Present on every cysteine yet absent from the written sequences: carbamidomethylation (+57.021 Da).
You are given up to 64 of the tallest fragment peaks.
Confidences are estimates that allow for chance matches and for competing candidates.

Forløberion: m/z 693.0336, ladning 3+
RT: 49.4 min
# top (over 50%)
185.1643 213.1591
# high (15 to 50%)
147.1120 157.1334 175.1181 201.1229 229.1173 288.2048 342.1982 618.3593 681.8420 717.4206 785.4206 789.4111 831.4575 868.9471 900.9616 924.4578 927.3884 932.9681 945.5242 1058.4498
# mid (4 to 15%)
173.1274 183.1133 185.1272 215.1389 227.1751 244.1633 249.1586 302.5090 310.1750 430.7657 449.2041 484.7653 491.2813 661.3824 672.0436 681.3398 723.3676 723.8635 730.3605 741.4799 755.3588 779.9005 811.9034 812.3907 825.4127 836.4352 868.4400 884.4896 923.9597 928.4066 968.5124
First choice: LVELLM[Oxidation]HEQHNVTSAALR
Estimated probability: 0.99
Modified residues: oxidation on M6
Formula: C89H149N27O28S
Calculated monoisotopic mass: 2076.0786 Da
Precursor error: +0.2 ppm
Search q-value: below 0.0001
Precursor neutral mass: 2076.079 Da
What each peak is: {"internal AL-CO": 157.1334, "internal VT-CO": 173.1274, "y(1)": 175.1181, "internal VT-H2O": 183.1133, "internal AL": 185.1272, "a(2)": 185.1643, "internal VT": 201.1229, "b(2)": 213.1591, "internal LL": 227.1751, "internal VE": 229.1173, "y(2)": 288.2048, "b(3)": 342.1982, "y(9)^2": 484.7653, "y(6)": 618.3593, "y(12)^2": 681.8420, "y(7)": 717.4206, "b(12)^2": 730.3605, "y(13)^2": 755.3588, "y(14)-CH4SO^2": 779.9005, "y(14)^2": 811.9034, "y(8)": 831.4575, "y(15)^2": 868.4400, "y(15)^2 M+1": 868.9471, "y(16)-CH4SO^2": 900.9616, "y(16)-H2O^2": 923.9597, "y(16)-NH3^2": 924.4578, "y(16)^2": 932.9681, "y(9)": 968.5124}

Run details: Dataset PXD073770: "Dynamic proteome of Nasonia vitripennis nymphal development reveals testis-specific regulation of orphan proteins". Sample: Nasonia vitripennis. Proteolytic enzyme: trypsin. Instrument of acquisition: Q Exactive HF.